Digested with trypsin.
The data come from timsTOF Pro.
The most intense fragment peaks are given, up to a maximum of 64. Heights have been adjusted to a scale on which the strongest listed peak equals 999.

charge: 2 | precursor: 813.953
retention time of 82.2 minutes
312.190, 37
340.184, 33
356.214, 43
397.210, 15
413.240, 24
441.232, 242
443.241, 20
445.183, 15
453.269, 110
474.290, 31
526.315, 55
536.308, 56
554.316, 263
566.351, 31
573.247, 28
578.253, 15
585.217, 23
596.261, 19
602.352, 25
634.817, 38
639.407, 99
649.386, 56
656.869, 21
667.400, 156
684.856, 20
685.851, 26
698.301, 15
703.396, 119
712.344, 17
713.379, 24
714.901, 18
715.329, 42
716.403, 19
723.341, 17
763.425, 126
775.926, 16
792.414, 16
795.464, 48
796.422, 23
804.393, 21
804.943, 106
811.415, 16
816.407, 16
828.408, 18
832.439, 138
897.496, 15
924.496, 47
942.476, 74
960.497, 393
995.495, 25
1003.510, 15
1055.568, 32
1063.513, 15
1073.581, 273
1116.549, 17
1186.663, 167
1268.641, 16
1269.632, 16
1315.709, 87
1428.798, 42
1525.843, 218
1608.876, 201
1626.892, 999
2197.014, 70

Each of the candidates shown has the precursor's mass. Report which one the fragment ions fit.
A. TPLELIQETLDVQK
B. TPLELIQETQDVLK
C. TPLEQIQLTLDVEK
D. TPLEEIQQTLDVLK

B, sequence TPLELIQETQDVLK.

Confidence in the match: very high, 99%
Fragment ions: 1626.892: precursor, 960.497: y8, 1073.581: y9, 554.316: b5, 441.232: b4, 1525.843: y13, 1186.663: y10, 667.400: b6, 832.439: y7, 763.425: y13^2, 703.396: y6, 453.269: internal-PLEL, 804.943: precursor-H2O^2, 639.407: a6, 1315.709: y11, 942.476: y8-H2O, 649.386: b6-H2O, 536.308: b5-H2O, 795.464: b7, 924.496: b8, 356.214: internal-LEL, 1428.798: y12, 312.190: b3, 340.184: internal-PLE, 1055.568: y9-H2O, 566.351: internal-PLELI, 474.290: y4, 602.352: y5, 413.240: a4, 714.901: y12^2, 1268.641: b11